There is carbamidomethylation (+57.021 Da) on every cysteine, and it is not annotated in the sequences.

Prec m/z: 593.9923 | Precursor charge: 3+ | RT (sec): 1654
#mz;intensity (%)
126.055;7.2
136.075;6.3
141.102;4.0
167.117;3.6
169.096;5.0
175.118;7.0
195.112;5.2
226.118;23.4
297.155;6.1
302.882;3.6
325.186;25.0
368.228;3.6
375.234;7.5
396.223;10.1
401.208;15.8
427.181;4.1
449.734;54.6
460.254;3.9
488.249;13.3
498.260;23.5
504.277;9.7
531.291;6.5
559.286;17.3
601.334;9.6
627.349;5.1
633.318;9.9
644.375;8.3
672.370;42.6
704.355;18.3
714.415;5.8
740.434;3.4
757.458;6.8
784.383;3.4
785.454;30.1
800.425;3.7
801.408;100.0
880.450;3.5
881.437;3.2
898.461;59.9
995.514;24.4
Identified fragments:
- y1 +R, 175.118
- y3 +LS, 375.234
- y4 +Q[Deamidated], 504.277
- y5 +E, 633.318
- y6 +A, 704.355
- y7 +P, 801.408
- y7^2, 401.208
- y8 +P, 898.461
- y8^2, 449.734
- y9 +P, 995.514
- y9^2, 498.260
- b2 +AP, 169.096
- b3 +Q, 297.155
- b4 +V, 396.223
- b5 +Y, 559.286
- b6 +I, 672.370
- b7 +L, 785.454
- y7-17, 784.383
- y8-18, 880.450
- y8-17, 881.437
- a2, 141.102
- a4, 368.228
- a5, 531.291
- a6, 644.375
- a7, 757.458
- int. PP-28, 167.117
- int. PP, 195.112
- int. PQ, 226.118
- int. PQV, 325.186
- int. PAEQ[Deamidated], 427.181
- int. PQVY, 488.249
- int. PQVYI, 601.334
- int. PQVYIL, 714.415
- imm. Y, 136.075
First choice: APQVYILPPPAEQ[Deamidated]LSR
Reliability: 0.99
Molecular formula: C82H130N20O24; Calculated monoisotopic mass: 1778.9567 Da; Precursor mass error: -0.9 ppm; Share of listed intensity explained: 96%

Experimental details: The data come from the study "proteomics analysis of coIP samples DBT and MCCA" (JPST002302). Organism(s): Mus musculus. Digested with trypsin. Acquired on Q Exactive with HCD.